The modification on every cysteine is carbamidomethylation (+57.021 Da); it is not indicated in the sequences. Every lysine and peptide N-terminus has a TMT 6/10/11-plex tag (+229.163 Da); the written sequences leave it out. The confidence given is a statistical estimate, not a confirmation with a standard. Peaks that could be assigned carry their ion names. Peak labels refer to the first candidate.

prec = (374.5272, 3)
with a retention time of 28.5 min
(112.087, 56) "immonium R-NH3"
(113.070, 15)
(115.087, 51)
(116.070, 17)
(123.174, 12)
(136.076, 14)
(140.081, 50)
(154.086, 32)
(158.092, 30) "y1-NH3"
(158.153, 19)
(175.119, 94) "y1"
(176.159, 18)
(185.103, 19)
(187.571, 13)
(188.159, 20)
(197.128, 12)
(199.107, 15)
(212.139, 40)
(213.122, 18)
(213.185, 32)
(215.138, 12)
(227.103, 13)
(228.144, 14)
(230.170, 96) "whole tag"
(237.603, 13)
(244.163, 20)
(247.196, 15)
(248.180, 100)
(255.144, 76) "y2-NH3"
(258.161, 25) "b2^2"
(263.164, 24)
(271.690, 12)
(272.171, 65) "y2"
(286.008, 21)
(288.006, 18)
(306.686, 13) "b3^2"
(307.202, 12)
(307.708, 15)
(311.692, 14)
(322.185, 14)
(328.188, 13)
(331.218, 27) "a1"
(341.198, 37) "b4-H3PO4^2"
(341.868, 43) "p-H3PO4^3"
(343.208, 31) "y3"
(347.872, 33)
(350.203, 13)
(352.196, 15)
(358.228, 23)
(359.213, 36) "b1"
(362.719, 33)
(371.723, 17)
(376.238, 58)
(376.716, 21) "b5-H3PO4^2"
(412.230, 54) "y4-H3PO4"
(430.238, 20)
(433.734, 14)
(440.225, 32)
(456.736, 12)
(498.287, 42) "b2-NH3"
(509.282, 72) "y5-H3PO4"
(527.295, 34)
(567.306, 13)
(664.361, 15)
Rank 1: ERPS(ph)APR
Confidence: high, 99%
Modifications: phosphorylation on S4; Elemental formula: C41[13C]4H78N14[15N]O16P; Error: +0.4 ppm; Share of listed intensity explained: 44%; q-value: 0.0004; Protein's organism: Homo sapiens

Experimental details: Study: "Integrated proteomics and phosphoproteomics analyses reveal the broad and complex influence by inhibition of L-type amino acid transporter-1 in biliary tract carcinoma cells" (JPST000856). Taxon: Homo sapiens. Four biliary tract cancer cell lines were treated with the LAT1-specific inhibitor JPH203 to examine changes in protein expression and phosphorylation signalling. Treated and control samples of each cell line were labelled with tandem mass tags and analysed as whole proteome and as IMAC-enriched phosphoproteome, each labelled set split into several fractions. Sample conditions: strain: KKU-100; material: biliary tract cancer cells; extract: IMAC phosphopeptide enrichment. Proteins were digested with trypsin. Run on Q Exactive.